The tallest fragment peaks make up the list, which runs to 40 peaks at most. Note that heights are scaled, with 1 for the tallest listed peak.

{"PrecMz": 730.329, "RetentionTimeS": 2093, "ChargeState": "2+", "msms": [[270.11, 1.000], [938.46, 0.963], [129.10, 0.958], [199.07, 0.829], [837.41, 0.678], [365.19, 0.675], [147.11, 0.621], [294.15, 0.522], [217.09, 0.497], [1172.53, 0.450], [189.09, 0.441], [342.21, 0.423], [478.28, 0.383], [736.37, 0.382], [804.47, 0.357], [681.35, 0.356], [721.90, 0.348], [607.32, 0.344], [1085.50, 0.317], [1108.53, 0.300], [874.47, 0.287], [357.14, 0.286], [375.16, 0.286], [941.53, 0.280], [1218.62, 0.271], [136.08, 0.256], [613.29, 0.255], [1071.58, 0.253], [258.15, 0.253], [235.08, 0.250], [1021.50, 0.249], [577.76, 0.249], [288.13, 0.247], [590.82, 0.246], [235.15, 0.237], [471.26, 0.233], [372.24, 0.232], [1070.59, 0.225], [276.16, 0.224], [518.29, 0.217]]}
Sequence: DTASM(ox)TTEELAM(ox)K - confident
Mods: oxidation on M5 and oxidation on M12
Cleavages seen: 11 of 12
Residues the ladder does not order: D1-T2
What each peak is: y1-H2O = 129.10 | y1 = 147.11 | a2 = 189.09 | b2-H2O = 199.07 | b2 = 217.09 | internal SM(ox) = 235.08 | b3-H2O = 270.11 | b3 = 288.13 | y2 = 294.15 | b4-H2O = 357.14 | y3 = 365.19 | b4 = 375.16 | y4 = 478.28 | y10-H2O²⁺ = 577.76 | y5 = 607.32 | y11-H2O²⁺ = 613.29 | y6 = 736.37 | y7 = 837.41 | y8-CH4SO = 874.47 | y8 = 938.46 | y9-CH4SO = 1021.50 | y9 = 1085.50 | y10-CH4SO = 1108.53 | y10 = 1172.53

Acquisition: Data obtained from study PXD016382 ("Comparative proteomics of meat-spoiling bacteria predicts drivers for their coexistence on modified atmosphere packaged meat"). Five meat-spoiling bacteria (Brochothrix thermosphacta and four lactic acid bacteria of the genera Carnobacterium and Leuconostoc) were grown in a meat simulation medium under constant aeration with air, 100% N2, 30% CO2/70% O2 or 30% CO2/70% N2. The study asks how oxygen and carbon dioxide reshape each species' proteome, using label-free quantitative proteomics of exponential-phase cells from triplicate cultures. Recorded for this sample: material: bacterial cells; medium: meat simulation medium; time: exponential growth phase. Digestion was done with trypsin. Instrument and fragmentation method: Q Exactive HF-X, HCD.